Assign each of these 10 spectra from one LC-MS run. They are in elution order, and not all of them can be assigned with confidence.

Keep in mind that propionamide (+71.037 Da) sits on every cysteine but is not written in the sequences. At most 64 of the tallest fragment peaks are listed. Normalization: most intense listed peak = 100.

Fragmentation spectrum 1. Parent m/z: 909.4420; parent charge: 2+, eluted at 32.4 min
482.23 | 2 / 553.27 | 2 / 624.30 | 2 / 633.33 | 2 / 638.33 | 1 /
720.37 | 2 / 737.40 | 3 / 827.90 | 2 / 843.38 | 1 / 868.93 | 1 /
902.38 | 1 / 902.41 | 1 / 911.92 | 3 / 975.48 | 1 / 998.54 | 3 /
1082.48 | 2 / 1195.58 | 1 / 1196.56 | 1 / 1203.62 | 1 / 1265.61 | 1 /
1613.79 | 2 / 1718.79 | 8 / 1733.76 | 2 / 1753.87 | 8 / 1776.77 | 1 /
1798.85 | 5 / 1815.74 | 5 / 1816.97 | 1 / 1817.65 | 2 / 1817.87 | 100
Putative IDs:
1. VPGNNAAISSM(ox)QEELNK: 90%
Formula: C74H124N22O29S | Calculated monoisotopic mass: 1816.8625 Da | Matched intensity: 71% | Order taken from the database: P2-N5, S9-K17
Peak identities:
m/z 482.23: b5
m/z 553.27: b6
m/z 624.30: b7
m/z 720.37: b8-NH3
m/z 737.40: b8
m/z 1265.61: y11
m/z 1718.79: y16
m/z 1817.87: prec

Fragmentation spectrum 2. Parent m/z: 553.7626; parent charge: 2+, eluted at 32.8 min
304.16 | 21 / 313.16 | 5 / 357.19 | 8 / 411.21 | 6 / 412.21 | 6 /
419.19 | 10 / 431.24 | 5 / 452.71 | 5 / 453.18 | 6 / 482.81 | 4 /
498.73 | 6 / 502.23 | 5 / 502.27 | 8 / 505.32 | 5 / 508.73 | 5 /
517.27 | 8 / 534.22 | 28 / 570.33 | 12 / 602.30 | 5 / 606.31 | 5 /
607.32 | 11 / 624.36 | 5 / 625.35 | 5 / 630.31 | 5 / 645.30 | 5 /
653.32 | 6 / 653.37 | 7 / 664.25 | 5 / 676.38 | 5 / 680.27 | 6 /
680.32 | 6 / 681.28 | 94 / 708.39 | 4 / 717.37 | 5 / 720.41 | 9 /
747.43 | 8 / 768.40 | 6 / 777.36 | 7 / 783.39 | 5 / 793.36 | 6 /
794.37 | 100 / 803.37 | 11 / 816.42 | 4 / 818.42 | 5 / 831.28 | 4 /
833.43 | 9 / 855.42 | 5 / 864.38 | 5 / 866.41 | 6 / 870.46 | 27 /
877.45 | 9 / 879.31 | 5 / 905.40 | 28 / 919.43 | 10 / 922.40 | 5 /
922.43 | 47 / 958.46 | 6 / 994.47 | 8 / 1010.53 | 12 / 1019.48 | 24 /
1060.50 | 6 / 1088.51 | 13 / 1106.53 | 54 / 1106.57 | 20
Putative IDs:
1. SPQIFDDER: 99%
Formula: C47H71N13O18 | Calculated monoisotopic mass: 1105.5040 Da | Matched intensity: 45% | Order taken from the database: E8-R9
Peak identities:
m/z 304.16: y2
m/z 419.19: y3
m/z 452.71: y7-H2O++
m/z 534.22: y4
m/z 681.28: y5
m/z 794.37: y6
m/z 905.40: y7-NH3
m/z 922.43: y7
m/z 1019.48: y8

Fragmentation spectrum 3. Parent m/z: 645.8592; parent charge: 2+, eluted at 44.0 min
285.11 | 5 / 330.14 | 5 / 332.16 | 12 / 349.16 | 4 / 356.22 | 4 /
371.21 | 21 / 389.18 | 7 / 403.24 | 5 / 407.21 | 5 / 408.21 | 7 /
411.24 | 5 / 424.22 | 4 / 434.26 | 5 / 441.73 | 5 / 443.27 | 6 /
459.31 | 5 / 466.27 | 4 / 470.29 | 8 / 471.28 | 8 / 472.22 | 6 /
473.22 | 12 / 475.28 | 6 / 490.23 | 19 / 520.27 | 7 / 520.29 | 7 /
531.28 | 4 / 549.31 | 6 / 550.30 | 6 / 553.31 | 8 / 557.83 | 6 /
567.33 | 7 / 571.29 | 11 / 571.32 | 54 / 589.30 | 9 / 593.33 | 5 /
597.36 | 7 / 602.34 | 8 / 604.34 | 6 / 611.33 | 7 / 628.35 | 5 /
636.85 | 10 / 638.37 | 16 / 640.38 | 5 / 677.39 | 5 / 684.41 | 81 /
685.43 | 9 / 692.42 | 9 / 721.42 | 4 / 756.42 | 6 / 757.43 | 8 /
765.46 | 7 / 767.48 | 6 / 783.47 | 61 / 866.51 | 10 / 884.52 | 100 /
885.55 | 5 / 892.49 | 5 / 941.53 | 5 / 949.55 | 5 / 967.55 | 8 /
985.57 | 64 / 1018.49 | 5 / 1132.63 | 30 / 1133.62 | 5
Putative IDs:
1. SAFTTVLTVSHK: 99%
Formula: C58H95N15O18 | Calculated monoisotopic mass: 1289.6980 Da | Matched intensity: 60% | Order taken from the database: T8-K12
Peak identities:
m/z 389.18: b4-H2O
m/z 490.23: b5-H2O
m/z 553.31: y5-H2O
m/z 571.32: y5
m/z 589.30: b6-H2O
m/z 593.33: y11-H2O++
m/z 602.34: y11++
m/z 636.85: prec-H2O++
m/z 684.41: y6
m/z 765.46: y7-H2O
m/z 783.47: y7
m/z 866.51: y8-H2O
m/z 884.52: y8
m/z 967.55: y9-H2O
m/z 985.57: y9
m/z 1132.63: y10

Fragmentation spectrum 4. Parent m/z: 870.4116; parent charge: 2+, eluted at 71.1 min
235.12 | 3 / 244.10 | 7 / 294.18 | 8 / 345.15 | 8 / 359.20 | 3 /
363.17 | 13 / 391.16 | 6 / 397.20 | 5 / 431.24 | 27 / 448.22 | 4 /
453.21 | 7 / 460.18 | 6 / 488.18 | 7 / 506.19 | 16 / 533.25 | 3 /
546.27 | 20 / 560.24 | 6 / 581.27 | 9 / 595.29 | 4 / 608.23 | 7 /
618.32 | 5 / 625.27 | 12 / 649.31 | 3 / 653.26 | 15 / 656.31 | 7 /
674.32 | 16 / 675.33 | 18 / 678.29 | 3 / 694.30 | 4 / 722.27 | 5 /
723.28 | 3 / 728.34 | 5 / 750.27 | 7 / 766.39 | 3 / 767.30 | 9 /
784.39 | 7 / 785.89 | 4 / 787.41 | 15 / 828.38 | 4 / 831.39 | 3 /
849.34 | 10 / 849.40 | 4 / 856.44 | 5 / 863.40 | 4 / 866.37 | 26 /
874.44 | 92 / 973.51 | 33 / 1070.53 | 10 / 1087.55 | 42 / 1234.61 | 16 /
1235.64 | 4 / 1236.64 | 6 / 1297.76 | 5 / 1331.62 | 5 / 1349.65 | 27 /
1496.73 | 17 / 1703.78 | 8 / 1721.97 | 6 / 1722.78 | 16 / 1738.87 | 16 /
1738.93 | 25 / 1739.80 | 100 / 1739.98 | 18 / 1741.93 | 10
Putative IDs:
1. GDAFDFNVSLQDHFK: 99%
Formula: C79H110N20O25 | Calculated monoisotopic mass: 1738.7951 Da | Matched intensity: 72% | Order taken from the database: G1-D2, F14-K15
Peak identities:
m/z 244.10: b3
m/z 294.18: y2
m/z 363.17: a4
m/z 391.16: b4
m/z 431.24: y3
m/z 448.22: FNVS internal
m/z 488.18: b5-H2O
m/z 506.19: b5
m/z 546.27: y4
m/z 625.27: a6
m/z 653.26: b6
m/z 656.31: y5-H2O
m/z 674.32: y5
m/z 675.33: y11++
m/z 750.27: b7-NH3
m/z 767.30: b7
m/z 784.39: y13++
m/z 787.41: y6
m/z 849.34: b8-NH3
m/z 856.44: y7-H2O
m/z 866.37: b8
m/z 874.44: y7
m/z 973.51: y8
m/z 1070.53: y9-NH3
m/z 1087.55: y9
m/z 1234.61: y10
m/z 1331.62: y11-H2O
m/z 1349.65: y11
m/z 1496.73: y12
m/z 1739.80: prec

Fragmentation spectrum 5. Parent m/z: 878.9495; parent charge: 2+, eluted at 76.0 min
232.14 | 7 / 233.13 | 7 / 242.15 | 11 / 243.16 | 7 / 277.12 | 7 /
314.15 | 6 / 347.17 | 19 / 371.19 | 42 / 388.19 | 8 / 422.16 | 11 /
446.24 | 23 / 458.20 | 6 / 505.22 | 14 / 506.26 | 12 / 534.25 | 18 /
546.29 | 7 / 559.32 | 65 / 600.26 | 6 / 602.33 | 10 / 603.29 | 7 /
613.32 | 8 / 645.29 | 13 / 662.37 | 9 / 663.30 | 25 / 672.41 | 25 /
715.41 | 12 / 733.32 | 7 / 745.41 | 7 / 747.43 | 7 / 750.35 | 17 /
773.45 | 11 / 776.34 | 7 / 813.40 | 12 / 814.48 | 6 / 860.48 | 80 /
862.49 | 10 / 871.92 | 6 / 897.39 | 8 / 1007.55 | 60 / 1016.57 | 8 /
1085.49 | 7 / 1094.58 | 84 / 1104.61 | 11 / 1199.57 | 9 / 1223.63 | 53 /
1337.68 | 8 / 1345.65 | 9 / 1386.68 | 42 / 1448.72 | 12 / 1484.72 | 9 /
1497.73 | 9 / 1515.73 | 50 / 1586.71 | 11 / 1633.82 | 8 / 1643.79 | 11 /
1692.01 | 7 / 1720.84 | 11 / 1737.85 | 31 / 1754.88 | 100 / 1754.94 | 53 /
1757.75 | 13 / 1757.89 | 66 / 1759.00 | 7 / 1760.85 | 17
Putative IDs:
1. LQEYESFSTILVDGR: 99%
Formula: C78H121N19O27 | Calculated monoisotopic mass: 1755.8679 Da | Matched intensity: 54% | Order taken from the database: G14-R15
Peak identities:
m/z 232.14: y2
m/z 242.15: b2
m/z 347.17: y3
m/z 371.19: b3
m/z 446.24: y4
m/z 506.26: a4
m/z 534.25: b4
m/z 559.32: y5
m/z 645.29: b5-H2O
m/z 663.30: b5
m/z 672.41: y6
m/z 773.45: y7
m/z 813.40: y14-H2O++
m/z 860.48: y8
m/z 897.39: b7
m/z 1007.55: y9
m/z 1085.49: b9
m/z 1094.58: y10
m/z 1223.63: y11
m/z 1386.68: y12
m/z 1497.73: y13-H2O
m/z 1515.73: y13
m/z 1643.79: y14

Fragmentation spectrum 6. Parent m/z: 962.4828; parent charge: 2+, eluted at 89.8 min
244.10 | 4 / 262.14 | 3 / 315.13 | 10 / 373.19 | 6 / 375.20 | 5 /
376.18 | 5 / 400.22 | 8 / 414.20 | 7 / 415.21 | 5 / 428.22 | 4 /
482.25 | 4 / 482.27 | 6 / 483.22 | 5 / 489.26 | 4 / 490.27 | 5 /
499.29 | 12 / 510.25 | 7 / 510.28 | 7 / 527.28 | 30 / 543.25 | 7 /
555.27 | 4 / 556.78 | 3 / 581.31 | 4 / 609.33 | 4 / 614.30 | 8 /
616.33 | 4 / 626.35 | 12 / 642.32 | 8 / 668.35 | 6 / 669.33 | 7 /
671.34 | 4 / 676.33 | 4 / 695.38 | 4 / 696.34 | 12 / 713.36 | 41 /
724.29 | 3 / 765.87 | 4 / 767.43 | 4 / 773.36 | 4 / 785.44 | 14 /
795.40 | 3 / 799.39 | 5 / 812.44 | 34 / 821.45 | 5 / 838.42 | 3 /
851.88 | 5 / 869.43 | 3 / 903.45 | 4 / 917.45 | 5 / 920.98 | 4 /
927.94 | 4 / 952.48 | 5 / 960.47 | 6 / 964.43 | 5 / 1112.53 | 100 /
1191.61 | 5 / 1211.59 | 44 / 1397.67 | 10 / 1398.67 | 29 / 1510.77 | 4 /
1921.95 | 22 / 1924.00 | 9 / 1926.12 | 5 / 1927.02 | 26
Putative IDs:
1. VADQLWVPDTYFLNDK: 99%
Formula: C90H130N20O27 | Calculated monoisotopic mass: 1922.9414 Da | Matched intensity: 52% | Order taken from the database: V1-Q4, P8-T10, Y11-F12, D15-K16
Peak identities:
m/z 262.14: y2
m/z 375.20: FLN internal
m/z 376.18: y3
m/z 414.20: b4
m/z 489.26: y4
m/z 499.29: a5
m/z 510.25: b5-NH3
m/z 527.28: b5
m/z 556.78: y9++
m/z 696.34: b6-NH3
m/z 713.36: b6
m/z 795.40: b7-NH3
m/z 799.39: y6
m/z 812.44: b7
m/z 1112.53: y9
m/z 1211.59: y10
m/z 1397.67: y11
m/z 1510.77: y12

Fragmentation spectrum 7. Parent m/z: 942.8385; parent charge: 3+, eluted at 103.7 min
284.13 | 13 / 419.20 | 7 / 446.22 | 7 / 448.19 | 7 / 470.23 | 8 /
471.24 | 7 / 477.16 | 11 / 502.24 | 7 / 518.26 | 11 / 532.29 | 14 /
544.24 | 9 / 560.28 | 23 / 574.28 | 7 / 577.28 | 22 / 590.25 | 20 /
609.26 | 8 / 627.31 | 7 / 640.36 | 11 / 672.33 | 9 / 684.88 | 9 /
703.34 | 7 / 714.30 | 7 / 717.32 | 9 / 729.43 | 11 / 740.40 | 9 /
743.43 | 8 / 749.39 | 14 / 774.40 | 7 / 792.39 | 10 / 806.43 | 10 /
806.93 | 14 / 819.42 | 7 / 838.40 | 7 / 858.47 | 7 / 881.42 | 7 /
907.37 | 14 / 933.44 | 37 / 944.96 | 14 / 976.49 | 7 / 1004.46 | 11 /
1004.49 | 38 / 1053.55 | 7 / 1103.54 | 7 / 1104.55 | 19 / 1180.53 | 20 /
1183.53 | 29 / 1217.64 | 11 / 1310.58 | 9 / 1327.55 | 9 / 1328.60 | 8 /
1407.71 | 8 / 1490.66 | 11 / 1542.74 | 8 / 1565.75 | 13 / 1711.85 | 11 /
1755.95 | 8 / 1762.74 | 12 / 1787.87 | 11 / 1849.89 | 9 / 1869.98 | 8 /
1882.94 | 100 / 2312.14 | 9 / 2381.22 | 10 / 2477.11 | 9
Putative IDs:
1. GEGTGVLGSLSLPLSELLVADQLCLDR: 60%
Peak identities:
m/z 577.28: y4
m/z 933.44: y7
m/z 1004.49: y8
m/z 1053.55: b12-H2O
m/z 1103.54: y9
m/z 1755.95: y15

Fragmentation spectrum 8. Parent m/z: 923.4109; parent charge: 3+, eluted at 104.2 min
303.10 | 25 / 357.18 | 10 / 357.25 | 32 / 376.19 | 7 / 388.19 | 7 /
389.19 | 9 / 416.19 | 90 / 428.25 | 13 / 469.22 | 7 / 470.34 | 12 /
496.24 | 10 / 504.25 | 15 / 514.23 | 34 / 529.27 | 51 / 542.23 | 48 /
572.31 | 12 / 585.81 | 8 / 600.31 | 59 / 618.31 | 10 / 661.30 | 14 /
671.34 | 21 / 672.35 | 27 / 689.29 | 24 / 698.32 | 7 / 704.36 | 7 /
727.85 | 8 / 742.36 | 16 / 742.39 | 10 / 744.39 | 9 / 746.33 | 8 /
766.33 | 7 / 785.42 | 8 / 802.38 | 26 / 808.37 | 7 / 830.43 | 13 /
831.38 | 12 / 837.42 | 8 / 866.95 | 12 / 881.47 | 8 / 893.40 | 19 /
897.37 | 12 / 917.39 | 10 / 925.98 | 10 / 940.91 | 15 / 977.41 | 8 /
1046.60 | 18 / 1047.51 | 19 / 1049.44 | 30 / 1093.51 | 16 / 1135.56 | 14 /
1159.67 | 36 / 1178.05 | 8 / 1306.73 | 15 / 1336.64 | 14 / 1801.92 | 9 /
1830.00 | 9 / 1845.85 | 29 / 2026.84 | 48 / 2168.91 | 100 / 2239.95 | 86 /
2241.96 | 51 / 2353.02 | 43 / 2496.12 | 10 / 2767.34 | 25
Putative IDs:
1. (ac)-MELLAAAFSAACAVDHDSSTSESDAR: 90%
Formula: C113H178N32O45S2 | Calculated monoisotopic mass: 2767.2065 Da | Matched intensity: 43% | Order taken from the database: M1-E2, F8-A10, A11-R26
Peak identities:
m/z 303.10: b2
m/z 388.19: a3
m/z 416.19: b3
m/z 529.27: b4
m/z 600.31: b5
m/z 671.34: b6
m/z 742.39: b7
m/z 1047.51: b10
m/z 1049.44: y20++
m/z 2026.84: y19
m/z 2168.91: y21
m/z 2239.95: y22
m/z 2353.02: y23

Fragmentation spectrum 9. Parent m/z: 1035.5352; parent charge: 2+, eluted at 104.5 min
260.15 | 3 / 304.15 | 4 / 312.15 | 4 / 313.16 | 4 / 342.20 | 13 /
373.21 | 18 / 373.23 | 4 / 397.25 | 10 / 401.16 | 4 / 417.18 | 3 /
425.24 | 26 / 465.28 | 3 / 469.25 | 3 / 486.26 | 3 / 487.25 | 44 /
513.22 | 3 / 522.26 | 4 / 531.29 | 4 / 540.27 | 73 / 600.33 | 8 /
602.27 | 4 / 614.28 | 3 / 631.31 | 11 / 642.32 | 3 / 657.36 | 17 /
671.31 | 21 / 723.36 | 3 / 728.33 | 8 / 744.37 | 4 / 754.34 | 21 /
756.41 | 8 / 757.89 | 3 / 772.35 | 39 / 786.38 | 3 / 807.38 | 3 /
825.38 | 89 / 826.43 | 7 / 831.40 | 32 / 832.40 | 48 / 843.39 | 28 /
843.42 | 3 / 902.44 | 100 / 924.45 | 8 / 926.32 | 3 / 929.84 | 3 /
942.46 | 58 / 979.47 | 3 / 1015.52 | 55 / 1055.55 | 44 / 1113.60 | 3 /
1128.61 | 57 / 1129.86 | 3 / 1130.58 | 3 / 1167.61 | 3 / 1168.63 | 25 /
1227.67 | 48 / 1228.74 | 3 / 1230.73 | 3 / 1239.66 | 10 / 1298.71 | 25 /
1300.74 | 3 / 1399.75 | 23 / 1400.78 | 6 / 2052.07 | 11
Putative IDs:
1. (pyro)-QSILDMTAVLLACGINPEK: 99%
Formula: C90H152N22O29S2 | Calculated monoisotopic mass: 2069.0537 Da | Matched intensity: 82% | Order taken from the database: Q1-I3, P17-K19
Peak identities:
m/z 312.15: b3
m/z 342.20: ILD internal
m/z 373.21: y3
m/z 397.25: a4
m/z 425.24: b4
m/z 487.25: y4
m/z 522.26: b5-H2O
m/z 540.27: b5
m/z 600.33: y5
m/z 657.36: y6
m/z 671.31: b6
m/z 754.34: b7-H2O
m/z 772.35: b7
m/z 825.38: b8-H2O
m/z 831.40: y7
m/z 843.39: b8
m/z 902.44: y8
m/z 924.45: b9-H2O
m/z 942.46: b9
m/z 1015.52: y9
m/z 1055.55: b10
m/z 1128.61: y10
m/z 1168.63: b11
m/z 1227.67: y11
m/z 1239.66: b12
m/z 1298.71: y12
m/z 1399.75: y13

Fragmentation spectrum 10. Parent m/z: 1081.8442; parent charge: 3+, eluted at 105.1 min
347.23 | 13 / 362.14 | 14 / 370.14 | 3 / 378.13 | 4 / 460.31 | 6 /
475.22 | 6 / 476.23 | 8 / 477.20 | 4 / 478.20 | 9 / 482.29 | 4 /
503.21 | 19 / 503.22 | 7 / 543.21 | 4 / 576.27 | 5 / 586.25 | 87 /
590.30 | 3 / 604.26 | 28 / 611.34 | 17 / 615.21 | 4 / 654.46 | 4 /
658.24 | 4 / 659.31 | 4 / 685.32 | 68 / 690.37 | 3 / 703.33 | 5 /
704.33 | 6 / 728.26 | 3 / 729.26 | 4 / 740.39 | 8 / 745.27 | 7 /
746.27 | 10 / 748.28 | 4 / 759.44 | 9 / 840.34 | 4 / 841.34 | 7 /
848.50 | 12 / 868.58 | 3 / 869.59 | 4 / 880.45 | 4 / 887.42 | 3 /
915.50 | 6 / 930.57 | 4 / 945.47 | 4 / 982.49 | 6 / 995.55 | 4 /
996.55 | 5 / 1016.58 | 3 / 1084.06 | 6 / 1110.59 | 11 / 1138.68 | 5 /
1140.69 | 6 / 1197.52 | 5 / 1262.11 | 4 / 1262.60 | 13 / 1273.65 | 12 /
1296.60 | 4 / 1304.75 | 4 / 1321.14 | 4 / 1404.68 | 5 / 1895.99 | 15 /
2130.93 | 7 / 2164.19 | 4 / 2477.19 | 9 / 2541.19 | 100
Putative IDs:
1. (pyro)-QIDYTVPTVIAEEM(ox)SYMYDFCTLISIK: 85%
2. (pyro)-QIDYTVPTVIAEEMSYM(ox)YDFCTLISIK: 5%
Formula: C147H223N29O47S3 | Calculated monoisotopic mass: 3242.5113 Da | Matched intensity: 65% | Order taken from the database: Q1-Y4, P7-I10, A11-Y16, C21-L23, S25-K27
Peak identities, assuming the first:
m/z 347.23: y3
m/z 460.31: y4
m/z 475.22: a4
m/z 482.29: PTVIA internal
m/z 503.21: b4
m/z 586.25: b5-H2O
m/z 604.26: b5
m/z 611.34: PTVIAE internal
m/z 685.32: b6-H2O
m/z 703.33: b6
m/z 848.50: y7
m/z 982.49: b9-H2O
m/z 995.55: y8
m/z 1110.59: y9
m/z 1262.11: y21-H2O++
m/z 1262.60: y21-NH3++
m/z 1273.65: y10
m/z 1404.68: y11
m/z 2130.93: y17
m/z 2477.19: y21-CH4SO
m/z 2541.19: y21

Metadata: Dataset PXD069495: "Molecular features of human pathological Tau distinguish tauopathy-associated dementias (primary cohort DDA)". Derived from Homo sapiens. Recorded for this sample: material: cerebral cortex; clinical group: chronic traumatic encephalopathy; extract: sarkosyl-insoluble fraction. Digestion enzyme: trypsin. The data come from timsTOF Pro.